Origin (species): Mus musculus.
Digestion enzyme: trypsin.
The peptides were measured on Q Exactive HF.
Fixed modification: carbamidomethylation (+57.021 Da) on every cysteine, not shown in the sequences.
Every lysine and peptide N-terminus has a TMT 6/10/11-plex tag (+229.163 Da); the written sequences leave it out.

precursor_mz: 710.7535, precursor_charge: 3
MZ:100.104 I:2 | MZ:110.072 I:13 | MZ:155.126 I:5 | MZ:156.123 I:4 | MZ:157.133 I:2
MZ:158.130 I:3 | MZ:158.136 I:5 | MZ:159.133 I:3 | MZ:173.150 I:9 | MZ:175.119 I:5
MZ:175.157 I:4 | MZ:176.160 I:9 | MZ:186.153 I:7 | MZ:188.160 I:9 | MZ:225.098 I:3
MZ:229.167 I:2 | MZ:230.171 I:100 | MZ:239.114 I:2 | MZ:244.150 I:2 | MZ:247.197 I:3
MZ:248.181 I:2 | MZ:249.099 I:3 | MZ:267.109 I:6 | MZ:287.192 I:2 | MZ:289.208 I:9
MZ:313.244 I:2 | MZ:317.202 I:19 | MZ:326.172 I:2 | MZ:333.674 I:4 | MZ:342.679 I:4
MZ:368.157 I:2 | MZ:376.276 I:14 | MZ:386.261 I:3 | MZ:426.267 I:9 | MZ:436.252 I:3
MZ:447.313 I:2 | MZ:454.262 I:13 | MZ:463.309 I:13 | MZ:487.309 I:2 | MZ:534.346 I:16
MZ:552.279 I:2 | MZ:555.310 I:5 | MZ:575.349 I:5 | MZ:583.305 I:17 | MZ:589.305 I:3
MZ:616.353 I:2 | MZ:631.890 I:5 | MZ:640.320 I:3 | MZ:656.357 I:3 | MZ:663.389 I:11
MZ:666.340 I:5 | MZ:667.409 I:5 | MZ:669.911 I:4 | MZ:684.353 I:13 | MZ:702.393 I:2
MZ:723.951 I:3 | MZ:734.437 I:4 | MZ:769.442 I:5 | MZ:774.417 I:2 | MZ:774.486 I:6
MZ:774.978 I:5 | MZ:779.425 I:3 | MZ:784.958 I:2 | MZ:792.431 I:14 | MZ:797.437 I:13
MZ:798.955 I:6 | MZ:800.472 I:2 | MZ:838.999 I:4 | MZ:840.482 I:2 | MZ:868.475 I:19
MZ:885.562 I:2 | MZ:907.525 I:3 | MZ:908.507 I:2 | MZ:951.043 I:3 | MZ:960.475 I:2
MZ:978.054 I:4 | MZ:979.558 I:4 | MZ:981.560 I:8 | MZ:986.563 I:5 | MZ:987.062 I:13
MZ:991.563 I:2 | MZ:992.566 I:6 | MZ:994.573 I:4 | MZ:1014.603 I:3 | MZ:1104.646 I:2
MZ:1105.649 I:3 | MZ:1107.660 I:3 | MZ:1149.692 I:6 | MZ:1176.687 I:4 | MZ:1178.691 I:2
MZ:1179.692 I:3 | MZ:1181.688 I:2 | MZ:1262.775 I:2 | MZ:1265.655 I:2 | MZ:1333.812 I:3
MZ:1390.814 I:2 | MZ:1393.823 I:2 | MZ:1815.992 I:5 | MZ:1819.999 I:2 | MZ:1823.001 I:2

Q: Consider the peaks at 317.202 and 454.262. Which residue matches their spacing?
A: Peak-to-peak difference 137.060; matches histidine (H), residue mass 137.059.

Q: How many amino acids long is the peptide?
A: 13 residues in total.

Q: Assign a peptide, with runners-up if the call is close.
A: {"SHETLAIKEEASK": "confident"}

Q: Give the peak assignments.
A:
y1 376.28
y2 463.31
y3 534.35
y4 663.39
y5 792.43
y6 1149.69
y6^2+ 575.35
y7 1262.78
y7^2+ 631.89
y8 1333.81
y8^2+ 667.41
y9^2+ 723.95
y11^2+ 839.00
y12^2+ 907.53
b1 317.20
b2 454.26
b3 583.31
b4 684.35
b4^2+ 342.68
b5 797.44
b6 868.48
b7 981.56
b8^2+ 669.91
b9^2+ 734.44
b10^2+ 798.96
y5-18 774.42
b2-18 436.25
b4-18 666.34
b4-18^2+ 333.67
b5-18 779.43
a1 289.21
a2 426.27
a3 555.31
a4 656.36
a5 769.44
a6 840.48
internal-HE-28 239.11
internal-HE-18 249.10
internal-HE 267.11
internal-HET 368.16
internal-KE 487.31
internal-KEE 616.35
imm H 110.07
intact tag 230.17

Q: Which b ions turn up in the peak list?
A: b1, b2, b3, b4, b5, b6, b7, b8, b9 and b10.

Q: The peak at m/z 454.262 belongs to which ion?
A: At m/z 454.262: b2, corresponding to the first 2 residues (SH), charge 1+.